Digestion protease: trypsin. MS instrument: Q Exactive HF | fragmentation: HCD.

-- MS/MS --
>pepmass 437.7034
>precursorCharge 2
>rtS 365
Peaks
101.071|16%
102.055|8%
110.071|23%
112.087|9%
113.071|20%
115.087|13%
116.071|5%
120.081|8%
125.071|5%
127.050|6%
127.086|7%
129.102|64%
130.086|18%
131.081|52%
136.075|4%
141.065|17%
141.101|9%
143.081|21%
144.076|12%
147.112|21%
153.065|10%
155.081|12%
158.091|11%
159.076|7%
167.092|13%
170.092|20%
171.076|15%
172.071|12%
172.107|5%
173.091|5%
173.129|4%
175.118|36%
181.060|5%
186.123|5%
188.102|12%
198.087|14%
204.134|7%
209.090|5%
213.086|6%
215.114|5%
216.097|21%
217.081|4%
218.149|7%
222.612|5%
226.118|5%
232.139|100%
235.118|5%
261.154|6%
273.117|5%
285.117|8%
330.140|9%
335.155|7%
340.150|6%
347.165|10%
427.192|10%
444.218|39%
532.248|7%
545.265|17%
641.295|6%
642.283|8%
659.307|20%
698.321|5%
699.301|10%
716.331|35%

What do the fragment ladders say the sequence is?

From precursor m/z 437.7034 and charge 2+, the neutral mass comes to 873.392 Da.

y series, C-terminal residue first, counted from water plus a proton (19.018):
y1 175.118: +156.100 = R
y2 232.139: +57.021 = G
y3 347.165: +115.026 = D
y4 444.218: +97.053 = P
y5 545.265: +101.047 = T
y6 659.307: +114.042 = N
y7 716.331: +57.024 = G
Step from the final y ion to the whole peptide (MH+): 158.07 = T with the terminal +57.02

Beginning at a proton (1.007), read the b ions from the N-terminus:
b1 159.076: +158.069 = T with the terminal +57.02
b2 216.097: +57.021 = G
b3 330.140: +114.043 = N

The matching sequence is (cam)-TGNTPDGR, which has a calculated mass of 873.394 Da.

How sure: good
Matched peaks: y(1) 175.12, y(2) 232.14, y(3) 347.17, y(4) 444.22, y(4)^2 222.61, y(5) 545.27, y(6) 659.31, y(7) 716.33, b(1) 159.08, b(2) 216.10, b(3) 330.14, y(1)-NH3 158.09, y(2)-NH3 215.11, y(4)-NH3 427.19, y(6)-H2O 641.30, y(6)-NH3 642.28, y(7)-H2O 698.32, y(7)-NH3 699.30, b(2)-H2O 198.09, a(1) 131.08, a(2) 188.10, GN-CO internal 144.08, GN internal 172.07, PD internal 213.09, GNT internal 273.12, immonium R-NH3 112.09